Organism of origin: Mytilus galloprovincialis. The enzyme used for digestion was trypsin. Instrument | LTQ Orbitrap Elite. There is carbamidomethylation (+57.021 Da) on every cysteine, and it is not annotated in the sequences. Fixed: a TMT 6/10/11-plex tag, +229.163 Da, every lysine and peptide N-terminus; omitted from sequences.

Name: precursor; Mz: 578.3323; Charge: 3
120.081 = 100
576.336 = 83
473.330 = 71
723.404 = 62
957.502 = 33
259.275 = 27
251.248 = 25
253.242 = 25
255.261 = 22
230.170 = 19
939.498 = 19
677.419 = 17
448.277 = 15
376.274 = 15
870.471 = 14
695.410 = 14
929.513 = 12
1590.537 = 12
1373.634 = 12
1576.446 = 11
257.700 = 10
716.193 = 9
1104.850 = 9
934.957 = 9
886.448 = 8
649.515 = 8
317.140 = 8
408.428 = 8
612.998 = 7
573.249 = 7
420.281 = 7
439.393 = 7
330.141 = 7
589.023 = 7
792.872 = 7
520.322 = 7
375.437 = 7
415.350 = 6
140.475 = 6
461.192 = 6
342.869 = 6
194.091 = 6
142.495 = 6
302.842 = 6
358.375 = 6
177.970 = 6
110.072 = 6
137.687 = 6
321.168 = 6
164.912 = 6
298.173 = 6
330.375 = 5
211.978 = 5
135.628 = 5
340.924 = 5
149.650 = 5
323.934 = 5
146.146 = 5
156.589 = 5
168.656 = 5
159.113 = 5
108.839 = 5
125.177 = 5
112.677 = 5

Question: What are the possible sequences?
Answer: AFAGFFSVGFPK
Assignment confidence: 99%

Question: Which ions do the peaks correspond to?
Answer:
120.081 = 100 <immonium F>
576.336 = 83 <b4>
473.330 = 71 <y2>
723.404 = 62 <b5>
957.502 = 33 <b7>
259.275 = 27 <n/a>
251.248 = 25 <n/a>
253.242 = 25 <n/a>
255.261 = 22 <n/a>
230.170 = 19 <intact tag>
939.498 = 19 <b7-H2O>
677.419 = 17 <y4>
448.277 = 15 <b2>
376.274 = 15 <y1>
870.471 = 14 <b6>
695.410 = 14 <a5>
929.513 = 12 <a7>
1590.537 = 12 <n/a>
1373.634 = 12 <n/a>
1576.446 = 11 <n/a>
257.700 = 10 <n/a>
716.193 = 9 <n/a>
1104.850 = 9 <n/a>
934.957 = 9 <n/a>
886.448 = 8 <n/a>
649.515 = 8 <n/a>
317.140 = 8 <n/a>
408.428 = 8 <n/a>
612.998 = 7 <n/a>
573.249 = 7 <n/a>
420.281 = 7 <a2>
439.393 = 7 <n/a>
330.141 = 7 <n/a>
589.023 = 7 <n/a>
792.872 = 7 <n/a>
520.322 = 7 <n/a>
375.437 = 7 <n/a>
415.350 = 6 <n/a>
140.475 = 6 <n/a>
461.192 = 6 <n/a>
342.869 = 6 <n/a>
194.091 = 6 <n/a>
142.495 = 6 <n/a>
302.842 = 6 <n/a>
358.375 = 6 <n/a>
177.970 = 6 <n/a>
110.072 = 6 <n/a>
137.687 = 6 <n/a>
321.168 = 6 <n/a>
164.912 = 6 <n/a>
298.173 = 6 <n/a>
330.375 = 5 <n/a>
211.978 = 5 <n/a>
135.628 = 5 <n/a>
340.924 = 5 <n/a>
149.650 = 5 <n/a>
323.934 = 5 <n/a>
146.146 = 5 <n/a>
156.589 = 5 <n/a>
168.656 = 5 <n/a>
159.113 = 5 <n/a>
108.839 = 5 <n/a>
125.177 = 5 <n/a>
112.677 = 5 <n/a>

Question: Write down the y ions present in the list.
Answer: y1, y2 and y4.

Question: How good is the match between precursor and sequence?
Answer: The calculated m/z comes out at 578.3324, for an error of -0.2 ppm.

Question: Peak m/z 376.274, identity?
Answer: At m/z 376.274 the ion is y1, which denotes the last residue (K), charge 1+.